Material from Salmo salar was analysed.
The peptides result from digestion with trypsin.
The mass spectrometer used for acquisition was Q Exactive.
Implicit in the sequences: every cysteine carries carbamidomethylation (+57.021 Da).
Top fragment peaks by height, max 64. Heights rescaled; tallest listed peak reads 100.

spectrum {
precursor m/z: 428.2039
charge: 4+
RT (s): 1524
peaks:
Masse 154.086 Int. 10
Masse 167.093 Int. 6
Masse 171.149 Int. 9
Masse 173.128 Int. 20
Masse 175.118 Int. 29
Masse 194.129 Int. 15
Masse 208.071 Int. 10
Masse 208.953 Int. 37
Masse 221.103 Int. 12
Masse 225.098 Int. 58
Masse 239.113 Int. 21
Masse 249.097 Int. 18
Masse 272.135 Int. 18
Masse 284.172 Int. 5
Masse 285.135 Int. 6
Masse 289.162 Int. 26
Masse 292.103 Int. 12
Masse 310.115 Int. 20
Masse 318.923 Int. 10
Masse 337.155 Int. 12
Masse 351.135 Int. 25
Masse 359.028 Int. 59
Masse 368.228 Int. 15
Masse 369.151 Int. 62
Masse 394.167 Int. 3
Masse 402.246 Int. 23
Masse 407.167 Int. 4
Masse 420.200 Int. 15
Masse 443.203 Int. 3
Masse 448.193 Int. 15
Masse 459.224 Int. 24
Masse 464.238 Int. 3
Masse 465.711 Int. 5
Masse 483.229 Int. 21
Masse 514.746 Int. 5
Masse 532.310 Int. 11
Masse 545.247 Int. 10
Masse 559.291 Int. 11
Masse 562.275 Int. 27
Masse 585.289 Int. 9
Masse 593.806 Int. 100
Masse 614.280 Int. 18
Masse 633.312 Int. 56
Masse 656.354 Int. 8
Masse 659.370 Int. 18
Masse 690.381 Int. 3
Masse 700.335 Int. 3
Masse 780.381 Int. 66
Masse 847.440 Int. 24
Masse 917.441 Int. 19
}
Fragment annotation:
mz,ion
780.381,y_6
369.151,b_4
225.098,b_2
633.312,y_5
175.118,y_1
562.275,y_4
289.162,y_2
459.224,y_7(2+)
402.246,y_3
917.441,y_7
614.280,y_10-NH3(2+)
272.135,y_2-NH3
448.193,b_5-H2O
545.247,y_4-NH3
285.135,int. HF
465.711,b_9(2+)
Best hit: SHSGPQAQHFACINR (confidence 0.99)
PTMs: only the fixed ones; Intensity explained: 45%; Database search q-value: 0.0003; Neutral mass: 1708.786 Da